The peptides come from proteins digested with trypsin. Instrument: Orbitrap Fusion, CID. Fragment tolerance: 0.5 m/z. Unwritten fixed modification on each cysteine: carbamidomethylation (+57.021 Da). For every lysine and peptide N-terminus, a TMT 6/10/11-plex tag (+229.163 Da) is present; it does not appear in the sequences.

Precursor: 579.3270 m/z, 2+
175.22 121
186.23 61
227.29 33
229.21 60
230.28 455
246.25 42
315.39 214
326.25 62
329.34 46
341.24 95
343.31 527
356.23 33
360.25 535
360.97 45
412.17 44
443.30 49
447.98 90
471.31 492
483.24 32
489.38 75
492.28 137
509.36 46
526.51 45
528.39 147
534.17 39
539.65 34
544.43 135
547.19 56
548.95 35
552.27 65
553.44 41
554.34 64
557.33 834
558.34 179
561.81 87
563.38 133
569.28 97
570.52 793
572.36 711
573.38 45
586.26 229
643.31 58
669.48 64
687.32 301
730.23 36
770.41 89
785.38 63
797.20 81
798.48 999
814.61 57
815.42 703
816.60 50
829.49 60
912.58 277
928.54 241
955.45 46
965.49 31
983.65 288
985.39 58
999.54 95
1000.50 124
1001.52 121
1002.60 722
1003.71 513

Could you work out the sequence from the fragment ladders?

Neutral mass 1156.639 Da (precursor m/z 579.3270, 2+).

y fragments, read from the C-terminus, starting with one water and one proton (19.018):
y1 175.22: +156.20 = R
y2 246.25: +71.03 = A
y3 360.25: +114.00 = N
y4 489.38: +129.13 = E
y5 586.26: +96.88 = P
y6 687.32: +101.06 = T
y7 815.42: +128.10 = Q
Beyond the last y ion, up to the whole peptide (MH+): 342.23 = L/I with the terminal +229.16

b ladder, read from the N-terminal end, beginning with a proton (1.007):
b1 343.31: +342.30 = L/I with the terminal +229.16
b2 471.31: +128.00 = Q
b3 572.36: +101.05 = T
b4 669.48: +97.12 = P
b5 798.48: +129.00 = E
b6 912.58: +114.10 = N
b7 983.65: +71.07 = A
Final b -> MH+ less water: 155.99 = R

Assigned peptide LQTPENAR, theoretical mass 1156.640 Da. Caveat: nothing in these steps tells L from I.

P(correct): 99%
What each peak is:
798.48 → b5
570.52 → precursor-18^2
572.36 → b3
815.42 → y7
360.25 → y3
343.31 → b1
471.31 → b2
687.32 → y6
983.65 → b7
912.58 → b6
586.26 → y5
315.39 → a1
544.43 → a3
175.22 → y1
569.28 → y5-17
489.38 → y4
669.48 → b4
554.34 → b3-18
229.21 → y2-17
816.60 → y7 isotope
443.30 → a2
573.38 → b3 isotope
246.25 → y2
965.49 → b7-18